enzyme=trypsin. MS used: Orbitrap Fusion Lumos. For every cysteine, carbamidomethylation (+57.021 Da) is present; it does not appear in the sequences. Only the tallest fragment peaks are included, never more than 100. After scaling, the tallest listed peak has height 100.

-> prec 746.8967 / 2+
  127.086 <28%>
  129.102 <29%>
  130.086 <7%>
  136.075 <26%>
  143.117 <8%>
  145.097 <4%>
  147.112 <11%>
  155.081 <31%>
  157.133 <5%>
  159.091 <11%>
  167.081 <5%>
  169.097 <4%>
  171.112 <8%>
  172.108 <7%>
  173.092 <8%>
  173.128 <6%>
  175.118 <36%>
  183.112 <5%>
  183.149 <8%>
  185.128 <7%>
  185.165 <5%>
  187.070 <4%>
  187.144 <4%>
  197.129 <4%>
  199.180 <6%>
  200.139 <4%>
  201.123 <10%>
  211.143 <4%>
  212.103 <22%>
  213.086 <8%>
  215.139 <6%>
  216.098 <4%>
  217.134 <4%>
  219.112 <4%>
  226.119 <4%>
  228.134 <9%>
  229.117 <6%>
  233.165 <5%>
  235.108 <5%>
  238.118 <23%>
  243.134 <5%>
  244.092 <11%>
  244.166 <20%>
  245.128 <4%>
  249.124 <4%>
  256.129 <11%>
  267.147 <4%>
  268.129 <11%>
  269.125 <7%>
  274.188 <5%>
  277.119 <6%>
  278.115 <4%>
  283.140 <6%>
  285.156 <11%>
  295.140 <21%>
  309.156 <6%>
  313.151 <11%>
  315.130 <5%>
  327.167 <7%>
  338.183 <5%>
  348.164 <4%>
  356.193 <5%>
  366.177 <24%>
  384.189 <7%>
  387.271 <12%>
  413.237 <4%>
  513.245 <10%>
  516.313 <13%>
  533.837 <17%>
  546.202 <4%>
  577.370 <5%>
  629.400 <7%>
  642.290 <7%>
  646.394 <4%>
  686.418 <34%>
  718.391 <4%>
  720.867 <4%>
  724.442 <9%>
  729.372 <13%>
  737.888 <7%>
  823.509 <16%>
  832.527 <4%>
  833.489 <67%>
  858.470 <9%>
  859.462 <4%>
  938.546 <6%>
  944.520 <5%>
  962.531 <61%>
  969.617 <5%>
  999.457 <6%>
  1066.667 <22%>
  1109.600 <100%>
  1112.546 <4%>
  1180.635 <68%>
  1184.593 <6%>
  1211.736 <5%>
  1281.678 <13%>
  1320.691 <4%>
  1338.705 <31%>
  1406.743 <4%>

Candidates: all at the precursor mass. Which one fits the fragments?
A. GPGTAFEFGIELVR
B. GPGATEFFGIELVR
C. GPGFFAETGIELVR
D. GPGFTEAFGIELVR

The answer is GPGTAFEFGIELVR, option A.

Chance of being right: 99%
Assigned peaks: 127.086 [a2], 143.117 [internal GI-28], 145.097 [internal TA-28], 155.081 [b2], 171.112 [internal GI], 173.092 [internal TA], 175.118 [y1], 212.103 [b3], 215.139 [internal IE-28], 219.112 [internal AF], 238.118 [internal PGT-18], 243.134 [internal IE], 249.124 [internal FE-28], 256.129 [internal PGT], 274.188 [y2], 277.119 [internal FE], 285.156 [a4], 295.140 [b4-18], 313.151 [b4], 327.167 [internal PGTA], 356.193 [a5], 366.177 [b5-18], 384.189 [b5], 387.271 [y3], 413.237 [internal GIEL], 513.245 [b6-18], 516.313 [y4], 629.400 [y5], 642.290 [b7-18], 686.418 [y6], 718.391 [y13(2+)], 737.888 [precursor-18(2+)], 833.489 [y7], 944.520 [y8-18], 962.531 [y8], 1109.600 [y9], 1180.635 [y10], 1281.678 [y11], 1320.691 [y12-18], 1338.705 [y12]